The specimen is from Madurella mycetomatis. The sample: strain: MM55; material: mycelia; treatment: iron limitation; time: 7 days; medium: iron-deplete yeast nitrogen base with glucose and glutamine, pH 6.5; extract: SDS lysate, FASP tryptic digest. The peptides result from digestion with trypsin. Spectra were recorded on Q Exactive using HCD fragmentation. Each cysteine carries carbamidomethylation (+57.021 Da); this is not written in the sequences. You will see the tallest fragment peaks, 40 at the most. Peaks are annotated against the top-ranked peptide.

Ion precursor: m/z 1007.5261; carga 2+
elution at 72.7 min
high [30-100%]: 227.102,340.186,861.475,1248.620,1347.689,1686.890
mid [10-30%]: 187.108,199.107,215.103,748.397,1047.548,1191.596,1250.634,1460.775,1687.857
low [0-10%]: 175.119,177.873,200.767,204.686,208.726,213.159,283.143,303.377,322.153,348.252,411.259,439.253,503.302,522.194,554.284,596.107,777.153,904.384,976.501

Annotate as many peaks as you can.
175.119 = y1; 187.108 = a2; 199.107 = PE-CO internal; 213.159 = VI internal; 215.103 = b2; 227.102 = PE internal; 340.186 = IPE internal; 439.253 = VIPE internal; 503.302 = y4; 554.284 = b5; 748.397 = y7; 861.475 = y8; 976.501 = y9; 1047.548 = y10; 1191.596 = y12; 1248.620 = y13; 1347.689 = y14; 1460.775 = y15; 1686.890 = y17

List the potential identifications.
  DVIPELVGGSADLTGSNLTR	firm

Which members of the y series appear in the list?
y1, y4, y7, y8, y9, y10, y12, y13, y14, y15 and y17.

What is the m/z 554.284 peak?
The signal at m/z 554.284 corresponds to b5, namely the first 5 residues (DVIPE), charge 1+.